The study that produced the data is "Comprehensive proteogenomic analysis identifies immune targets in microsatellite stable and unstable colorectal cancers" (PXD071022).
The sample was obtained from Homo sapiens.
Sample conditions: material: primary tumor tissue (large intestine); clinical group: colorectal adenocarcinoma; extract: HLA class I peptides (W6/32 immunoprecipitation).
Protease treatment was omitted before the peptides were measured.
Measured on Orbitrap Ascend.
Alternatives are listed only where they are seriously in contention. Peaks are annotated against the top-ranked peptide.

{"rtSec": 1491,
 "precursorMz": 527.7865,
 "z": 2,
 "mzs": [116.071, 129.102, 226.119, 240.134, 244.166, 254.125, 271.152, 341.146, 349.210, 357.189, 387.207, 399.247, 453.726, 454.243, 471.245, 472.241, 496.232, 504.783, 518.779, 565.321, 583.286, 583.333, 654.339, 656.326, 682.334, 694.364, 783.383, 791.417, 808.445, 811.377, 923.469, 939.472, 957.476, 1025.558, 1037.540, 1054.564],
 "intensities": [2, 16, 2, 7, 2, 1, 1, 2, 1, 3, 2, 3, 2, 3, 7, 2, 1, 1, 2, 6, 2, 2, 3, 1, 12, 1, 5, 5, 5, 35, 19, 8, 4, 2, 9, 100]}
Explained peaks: 472.241 -> y4 | 656.326 -> y6 +PS | 271.152 -> b2 +NR | 399.247 -> b3 +K | 583.333 -> b5 +PS | 808.445 -> b7 +PQ | 923.469 -> b8 +D | 254.125 -> b2-NH3 | 565.321 -> b5-H2O | 791.417 -> b7-NH3 | 453.726 -> b8-NH3^2 | 518.779 -> parent-H2O^2 | 1054.564 -> parent
Best match: NRKPSPQDI (prob. 0.99)
Modifications: none
Theoretical neutral mass: 1053.5567 Da
Mass error: +1.6 ppm
Explained intensity: 54%
Bond coverage: 5 of 8
Protein's organism: Homo sapiens
Observed mass: 1053.558 Da
Residues whose order the peaks leave open: N1-R2, P4-S5, P6-Q7